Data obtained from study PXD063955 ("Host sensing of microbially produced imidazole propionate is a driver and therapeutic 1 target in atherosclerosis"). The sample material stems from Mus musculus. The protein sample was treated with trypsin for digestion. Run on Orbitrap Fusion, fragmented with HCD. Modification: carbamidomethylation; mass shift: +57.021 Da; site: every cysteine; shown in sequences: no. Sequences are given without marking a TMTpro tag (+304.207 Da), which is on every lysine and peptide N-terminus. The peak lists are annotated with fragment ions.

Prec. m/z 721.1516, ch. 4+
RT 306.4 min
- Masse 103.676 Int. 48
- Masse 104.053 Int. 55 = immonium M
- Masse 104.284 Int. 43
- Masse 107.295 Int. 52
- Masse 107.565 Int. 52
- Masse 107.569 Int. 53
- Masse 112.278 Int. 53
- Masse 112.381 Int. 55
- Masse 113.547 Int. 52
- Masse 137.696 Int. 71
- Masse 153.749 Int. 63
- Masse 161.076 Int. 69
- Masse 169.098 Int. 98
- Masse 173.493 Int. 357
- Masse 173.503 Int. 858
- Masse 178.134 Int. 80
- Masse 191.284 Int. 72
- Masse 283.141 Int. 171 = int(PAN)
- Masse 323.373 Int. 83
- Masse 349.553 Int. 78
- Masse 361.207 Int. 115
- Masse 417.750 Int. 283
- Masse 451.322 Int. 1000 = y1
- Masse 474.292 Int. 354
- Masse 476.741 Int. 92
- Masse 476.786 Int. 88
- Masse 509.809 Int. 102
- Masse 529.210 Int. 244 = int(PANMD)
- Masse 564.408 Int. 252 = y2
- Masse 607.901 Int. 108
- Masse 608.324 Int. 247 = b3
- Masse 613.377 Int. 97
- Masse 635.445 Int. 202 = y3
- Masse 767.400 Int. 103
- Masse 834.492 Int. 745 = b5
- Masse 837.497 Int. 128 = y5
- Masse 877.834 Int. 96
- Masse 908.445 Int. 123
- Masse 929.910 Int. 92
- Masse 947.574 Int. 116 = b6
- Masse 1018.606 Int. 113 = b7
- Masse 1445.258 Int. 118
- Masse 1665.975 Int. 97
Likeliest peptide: ESSLILAVTPANMDLANSDALK (prob. 0.90)
Elemental formula: C113[13C]14H215N27[15N]4O41S
Monoisotopic mass: 2880.5764 Da
Backbone bonds with an ion: 8 of 21
Protein match: Dynamin-2 (Dnm2, P39054)
Location: 167-188
Precursor neutral mass: 2880.577 Da